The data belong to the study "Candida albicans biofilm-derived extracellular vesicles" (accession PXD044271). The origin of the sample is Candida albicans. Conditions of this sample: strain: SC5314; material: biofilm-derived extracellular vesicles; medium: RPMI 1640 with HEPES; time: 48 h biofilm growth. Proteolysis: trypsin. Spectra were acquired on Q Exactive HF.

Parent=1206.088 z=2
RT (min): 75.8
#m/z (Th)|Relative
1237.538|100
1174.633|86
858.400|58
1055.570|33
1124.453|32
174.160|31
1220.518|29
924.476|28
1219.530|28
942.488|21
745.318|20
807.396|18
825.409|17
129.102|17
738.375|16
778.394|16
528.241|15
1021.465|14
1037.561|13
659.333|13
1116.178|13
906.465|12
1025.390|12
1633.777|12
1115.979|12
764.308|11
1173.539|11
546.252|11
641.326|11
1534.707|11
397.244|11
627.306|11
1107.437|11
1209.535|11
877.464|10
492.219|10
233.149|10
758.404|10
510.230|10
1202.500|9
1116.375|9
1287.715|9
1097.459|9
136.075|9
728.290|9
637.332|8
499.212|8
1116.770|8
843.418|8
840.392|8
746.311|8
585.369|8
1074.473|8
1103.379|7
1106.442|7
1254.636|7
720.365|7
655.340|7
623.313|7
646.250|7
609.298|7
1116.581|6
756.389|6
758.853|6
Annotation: 136.075 immonium Y, 233.149 y2, 397.244 int. PTVV, 499.212 int. PGTEN, 646.250 int. PGTENM[+15.9949], 764.308 b7, 778.394 y9, 877.464 y10, 1025.390 b9, 1106.442 b10-H2O, 1107.437 b10-NH3, 1124.453 b10, 1173.539 b11-CH4SO, 1174.633 y13, 1219.530 b11-H2O, 1220.518 b11-NH3, 1237.538 b11, 1287.715 y14, 1534.707 b14, 1633.777 b15
Sequence: TDYPGTENM[+15.9949]VIPTVVGGGSTSVIT [0.90]
Modified residues: oxidation on M9; Monoisotopic mass: 2410.1574 Da; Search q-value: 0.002; Species: Candida albicans; Measured neutral mass: 2410.161 Da; Cleavage: one end was not made by the enzyme; Residues whose order the peaks leave open: T1-E7, N8-M9, P12-V14, G16-V22, I23-T24